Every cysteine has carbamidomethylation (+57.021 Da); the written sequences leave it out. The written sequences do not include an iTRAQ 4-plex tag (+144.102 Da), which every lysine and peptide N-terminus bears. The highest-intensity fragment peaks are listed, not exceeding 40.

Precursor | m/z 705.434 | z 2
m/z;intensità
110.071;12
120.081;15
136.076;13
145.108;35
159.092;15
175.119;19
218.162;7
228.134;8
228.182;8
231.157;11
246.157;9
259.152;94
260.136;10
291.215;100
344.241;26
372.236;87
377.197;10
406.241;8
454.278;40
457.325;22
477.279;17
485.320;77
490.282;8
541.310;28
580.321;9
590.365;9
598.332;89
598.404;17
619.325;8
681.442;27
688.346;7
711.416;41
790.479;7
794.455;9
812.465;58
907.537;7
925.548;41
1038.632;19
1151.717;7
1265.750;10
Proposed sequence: NILLTIGSYK
Match probability: 0.99
Close rivals: none
Modifications: only the fixed ones | Calculated mass: 1408.8533 Da | Backbone bonds with an ion: 9 of 9
Peak assignments:
| m/z | ion |
|---|---|
| 291.215 | y1 |
| 259.152 | b1 |
| 598.332 | y4 |
| 372.236 | b2 |
| 485.320 | b3 |
| 812.465 | y6 |
| 711.416 | y5 |
| 925.548 | y7 |
| 454.278 | y2 |
| 145.108 | intact tag |
| 541.310 | y3 |
| 681.442 | b5-H2O |
| 344.241 | a2 |
| 457.325 | a3 |
| 1038.632 | y8 |
| 598.404 | b4 |
| 136.076 | Imm-Y |
| 231.157 | a1 |
| 580.321 | y4-H2O |
| 794.455 | y6-H2O |
| 1151.717 | y9 |
| 907.537 | y7-H2O |

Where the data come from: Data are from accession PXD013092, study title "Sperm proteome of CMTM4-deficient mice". The sample derives from Mus musculus. Sample details: material: sperm; itraq mix: Cmtm4 knockout and wild type. Enzymatic digestion was performed using trypsin. The spectra were recorded on Q Exactive.